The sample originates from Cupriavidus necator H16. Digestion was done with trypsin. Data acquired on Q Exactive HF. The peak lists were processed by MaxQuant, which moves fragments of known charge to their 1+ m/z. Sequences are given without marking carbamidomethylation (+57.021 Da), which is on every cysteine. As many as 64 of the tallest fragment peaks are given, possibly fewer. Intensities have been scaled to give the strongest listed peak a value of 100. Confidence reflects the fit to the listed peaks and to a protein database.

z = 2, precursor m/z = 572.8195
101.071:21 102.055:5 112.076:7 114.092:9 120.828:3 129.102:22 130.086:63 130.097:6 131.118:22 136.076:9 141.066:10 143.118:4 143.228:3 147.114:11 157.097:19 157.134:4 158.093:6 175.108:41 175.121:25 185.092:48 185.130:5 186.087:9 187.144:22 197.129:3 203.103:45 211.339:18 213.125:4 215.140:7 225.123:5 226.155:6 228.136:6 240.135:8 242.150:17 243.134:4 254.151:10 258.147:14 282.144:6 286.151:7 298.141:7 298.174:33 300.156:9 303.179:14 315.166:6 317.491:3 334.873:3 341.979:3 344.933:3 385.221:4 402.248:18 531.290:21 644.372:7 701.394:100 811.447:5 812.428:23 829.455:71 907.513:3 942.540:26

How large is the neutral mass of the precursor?
1143.624 Da = 2 × (m/z − 1.00728).

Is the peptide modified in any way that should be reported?
No.

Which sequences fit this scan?
* TTIQGLEVQR, probability 99%

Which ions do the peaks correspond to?
175.121: y1; 303.179: y2; 402.248: y3; 531.290: y4; 644.372: y5; 701.394: y6; 829.455: y7; 942.540: y8; 203.103: b2; 158.093: y1-NH3; 286.151: y2-NH3; 385.221: y3-NH3; 811.447: y7-H2O; 812.428: y7-NH3; 185.092: b2-H2O; 298.174: b3-H2O; 175.108: a2; 186.087: int. QG; 187.144: int. TI-CO; 197.129: int. TI-H2O; 215.140: int. TI; 225.123: int. LE-H2O; 228.136: int. VQ; 242.150: int. IQ; 243.134: int. LE; 282.144: int. GLE-H2O; 300.156: int. GLE; 101.071: immonium Q; 102.055: immonium E

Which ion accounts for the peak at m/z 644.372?
Ion: y5. m/z: 644.372. Corresponds to the last 5 residues (LEVQR), charge 1+.

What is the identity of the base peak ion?
mz=701.394; ion=y6; description=the last 6 residues (GLEVQR), charge 1+

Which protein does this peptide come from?
Hypothetical membrane associated protein (H16_A0141, Q0KFC8), residues 68 to 77.

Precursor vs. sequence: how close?
Calculated m/z: 572.8197; error: -0.3 ppm.